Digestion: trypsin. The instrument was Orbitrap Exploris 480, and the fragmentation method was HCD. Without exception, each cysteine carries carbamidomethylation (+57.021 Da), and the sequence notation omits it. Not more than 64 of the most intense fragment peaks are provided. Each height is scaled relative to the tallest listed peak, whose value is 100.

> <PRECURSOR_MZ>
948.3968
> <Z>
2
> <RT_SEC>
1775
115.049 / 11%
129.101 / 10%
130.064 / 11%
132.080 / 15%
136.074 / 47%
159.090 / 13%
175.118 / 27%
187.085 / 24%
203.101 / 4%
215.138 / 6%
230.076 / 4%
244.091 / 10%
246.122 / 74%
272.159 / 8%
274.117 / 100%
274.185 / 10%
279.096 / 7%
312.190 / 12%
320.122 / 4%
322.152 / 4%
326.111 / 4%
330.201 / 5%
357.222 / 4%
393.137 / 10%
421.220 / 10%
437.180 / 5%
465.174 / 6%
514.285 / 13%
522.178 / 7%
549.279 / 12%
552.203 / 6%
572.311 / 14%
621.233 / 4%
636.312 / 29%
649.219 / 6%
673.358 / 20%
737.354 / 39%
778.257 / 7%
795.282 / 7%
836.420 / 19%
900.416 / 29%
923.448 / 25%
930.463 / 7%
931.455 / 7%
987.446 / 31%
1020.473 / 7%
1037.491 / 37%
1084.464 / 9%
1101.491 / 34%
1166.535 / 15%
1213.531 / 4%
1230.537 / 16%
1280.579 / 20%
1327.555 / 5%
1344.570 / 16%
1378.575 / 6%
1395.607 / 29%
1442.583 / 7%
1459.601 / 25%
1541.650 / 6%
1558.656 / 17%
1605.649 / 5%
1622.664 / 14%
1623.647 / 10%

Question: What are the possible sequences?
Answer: SWYDNENSYTSQM(ox)VR 0.99

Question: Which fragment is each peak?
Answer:
  136.074 Y immonium
  159.090 W immonium
  175.118 y1
  230.076 int(DN)
  244.091 int(NE)
  246.122 a2
  274.117 b2
  274.185 y2
  279.096 int(YD)
  357.222 y3-CH4SO
  393.137 int(YDN)
  421.220 y3
  437.180 b3
  465.174 int(WYD)
  522.178 int(YDNE)
  549.279 y4
  552.203 b4
  572.311 y5-CH4SO
  636.312 y5
  649.219 b5-NH3
  673.358 y6-CH4SO
  737.354 y6
  778.257 b6-NH3
  795.282 b6
  836.420 y7-CH4SO
  900.416 y7
  923.448 y8-CH4SO
  987.446 y8
  1037.491 y9-CH4SO
  1084.464 y9-NH3
  1101.491 y9
  1166.535 y10-CH4SO
  1230.537 y10
  1280.579 y11-CH4SO
  1327.555 y11-NH3
  1344.570 y11
  1395.607 y12-CH4SO
  1442.583 y12-NH3
  1459.601 y12
  1558.656 y13-CH4SO
  1605.649 y13-NH3
  1622.664 y13

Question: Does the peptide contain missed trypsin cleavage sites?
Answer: Missed sites: 0.

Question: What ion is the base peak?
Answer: The peak at m/z 274.117 is b2: the first 2 residues (SW), charge 1+.

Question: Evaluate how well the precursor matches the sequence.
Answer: The theoretical m/z is 948.3969, which gives an error of -0.1 ppm.

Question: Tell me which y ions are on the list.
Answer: y1, y2, y3, y4, y5, y6, y7, y8, y9, y10, y11, y12 and y13.